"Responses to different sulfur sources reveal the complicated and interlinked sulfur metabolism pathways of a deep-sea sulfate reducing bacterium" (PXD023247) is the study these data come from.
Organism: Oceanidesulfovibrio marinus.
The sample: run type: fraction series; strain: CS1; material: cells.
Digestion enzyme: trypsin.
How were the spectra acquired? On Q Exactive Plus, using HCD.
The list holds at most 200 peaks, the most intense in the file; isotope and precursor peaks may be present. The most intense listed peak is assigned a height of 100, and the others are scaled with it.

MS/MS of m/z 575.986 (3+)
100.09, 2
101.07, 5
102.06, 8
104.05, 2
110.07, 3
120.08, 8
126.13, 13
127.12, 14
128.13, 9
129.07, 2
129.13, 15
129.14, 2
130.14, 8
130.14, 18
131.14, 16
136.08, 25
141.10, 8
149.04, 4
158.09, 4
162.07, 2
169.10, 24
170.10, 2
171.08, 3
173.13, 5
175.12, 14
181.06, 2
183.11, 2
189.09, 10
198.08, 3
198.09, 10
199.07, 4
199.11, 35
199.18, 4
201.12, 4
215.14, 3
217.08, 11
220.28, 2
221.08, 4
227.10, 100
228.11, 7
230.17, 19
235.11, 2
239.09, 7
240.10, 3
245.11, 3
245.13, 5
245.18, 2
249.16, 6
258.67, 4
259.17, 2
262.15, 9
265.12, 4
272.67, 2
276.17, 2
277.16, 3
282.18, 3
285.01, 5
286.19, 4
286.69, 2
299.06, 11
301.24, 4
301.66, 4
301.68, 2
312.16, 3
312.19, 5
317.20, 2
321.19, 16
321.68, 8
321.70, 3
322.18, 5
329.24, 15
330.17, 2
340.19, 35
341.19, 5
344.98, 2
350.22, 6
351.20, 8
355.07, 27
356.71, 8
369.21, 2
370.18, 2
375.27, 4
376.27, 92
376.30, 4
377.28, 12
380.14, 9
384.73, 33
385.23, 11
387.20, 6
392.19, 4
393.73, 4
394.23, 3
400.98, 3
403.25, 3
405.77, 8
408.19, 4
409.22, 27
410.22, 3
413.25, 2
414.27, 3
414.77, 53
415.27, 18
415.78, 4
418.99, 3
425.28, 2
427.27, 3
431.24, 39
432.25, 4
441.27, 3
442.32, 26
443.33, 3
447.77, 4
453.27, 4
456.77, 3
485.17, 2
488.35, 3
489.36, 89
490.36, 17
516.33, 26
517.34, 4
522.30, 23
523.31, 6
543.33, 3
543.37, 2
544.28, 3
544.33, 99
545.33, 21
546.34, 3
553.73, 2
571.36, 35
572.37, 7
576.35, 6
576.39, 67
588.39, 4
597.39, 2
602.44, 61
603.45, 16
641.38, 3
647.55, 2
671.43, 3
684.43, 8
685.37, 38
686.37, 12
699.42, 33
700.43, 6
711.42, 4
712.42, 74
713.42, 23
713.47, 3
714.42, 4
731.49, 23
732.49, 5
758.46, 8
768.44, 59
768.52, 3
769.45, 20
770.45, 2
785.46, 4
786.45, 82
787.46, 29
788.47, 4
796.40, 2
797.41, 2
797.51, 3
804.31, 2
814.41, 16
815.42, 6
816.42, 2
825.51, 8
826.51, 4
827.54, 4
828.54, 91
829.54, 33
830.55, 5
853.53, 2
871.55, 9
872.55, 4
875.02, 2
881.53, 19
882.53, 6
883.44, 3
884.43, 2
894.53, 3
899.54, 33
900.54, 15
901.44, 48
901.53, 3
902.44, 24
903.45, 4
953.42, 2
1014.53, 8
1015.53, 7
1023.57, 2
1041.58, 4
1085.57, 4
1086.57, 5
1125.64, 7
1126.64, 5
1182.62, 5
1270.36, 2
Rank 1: [+229.1629]-SNIPAISEYIFSR
Chance of being right: 0.99
Close rivals: none close
Matched intensity: 32%
Backbone bonds with an ion: 12 of 12
Neutral mass: 1724.936 Da
Peaks accounted for: b3 (544.33) | b5 (712.42) | y7 (901.44) | b2 (431.24) | y5 (685.37) | y3 (409.22) | a3 (516.33) | immonium Y (136.08) | y7 isotope (902.44) | b5 isotope (713.42) | y4 (522.30) | b3 isotope (545.33) | whole tag (230.17) | tag reporter (130.14) | tag reporter (131.14) | y6 (814.41) | tag reporter (129.13) | y1 (175.12) | tag reporter (127.12) | tag reporter (126.13) | y5 isotope (686.37) | y2 (262.15) | tag reporter (128.13) | SEY internal (380.14) | y8 (1014.53) | b6 (825.51) | immonium F (120.08) | immonium E (102.06) | tag reporter (130.14) | a5 (684.43) | y8 isotope (1015.53) | y4 isotope (523.31) | y6 isotope (815.42) | y10 (1182.62) | y2-NH3 (245.13) | y9 isotope (1086.57) | y9 (1085.57) | y3-NH3 (392.19) | b6 isotope (826.51) | b5 2nd isotope (714.42) | b8 (1041.58) | y1-NH3 (158.09) | b2 isotope (432.25) | a3 isotope (517.34) | y7 2nd isotope (903.45) | y7-H2O (883.44) | b7-H2O (894.53) | b4 (641.38) | IPA internal (282.18) | y3 isotope (410.22) | b3 2nd isotope (546.34) | a2 (403.25) | a6 (797.51) | ISE-H2O internal (312.16) | tag reporter (129.14) | b8-H2O (1023.57) | y7-H2O isotope (884.43) | b1 (317.20) | y6-H2O (796.40) | y6 2nd isotope (816.42) | ISE internal (330.17) | PAIS internal (369.21)